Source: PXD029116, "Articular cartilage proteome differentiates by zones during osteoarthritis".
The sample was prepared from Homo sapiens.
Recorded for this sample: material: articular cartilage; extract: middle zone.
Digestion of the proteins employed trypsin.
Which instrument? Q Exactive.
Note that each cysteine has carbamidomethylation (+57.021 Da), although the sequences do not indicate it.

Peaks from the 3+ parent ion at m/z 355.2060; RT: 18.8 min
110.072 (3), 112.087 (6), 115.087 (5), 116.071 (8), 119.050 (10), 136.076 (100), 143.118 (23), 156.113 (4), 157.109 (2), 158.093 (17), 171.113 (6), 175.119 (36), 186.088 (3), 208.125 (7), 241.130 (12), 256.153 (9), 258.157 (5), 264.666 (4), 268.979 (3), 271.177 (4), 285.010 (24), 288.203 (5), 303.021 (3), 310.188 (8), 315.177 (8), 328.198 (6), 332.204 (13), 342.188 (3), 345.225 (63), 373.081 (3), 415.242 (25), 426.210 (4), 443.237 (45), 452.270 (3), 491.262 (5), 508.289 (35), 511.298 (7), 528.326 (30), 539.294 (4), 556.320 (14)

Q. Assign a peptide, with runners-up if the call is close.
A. TRGQLYGLR (confident)

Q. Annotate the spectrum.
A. 112.087 (imm R-NH3); 136.076 (imm Y); 143.118 (internal GL-CO); 157.109 (y1-H2O); 158.093 (b3^2); 171.113 (internal GL); 175.119 (y1); 186.088 (internal GQ); 241.130 (b2-NH3); 258.157 (b2); 271.177 (y2-NH3); 288.203 (y2); 315.177 (b3); 328.198 (y3-NH3); 342.188 (internal RGQ); 345.225 (y3); 415.242 (a4); 426.210 (b4-NH3); 443.237 (b4); 491.262 (y4-NH3); 508.289 (y4); 528.326 (a5); 539.294 (b5-NH3); 556.320 (b5)

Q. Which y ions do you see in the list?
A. y1, y2, y3 and y4.

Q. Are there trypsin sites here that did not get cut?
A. 1 missed: after R2.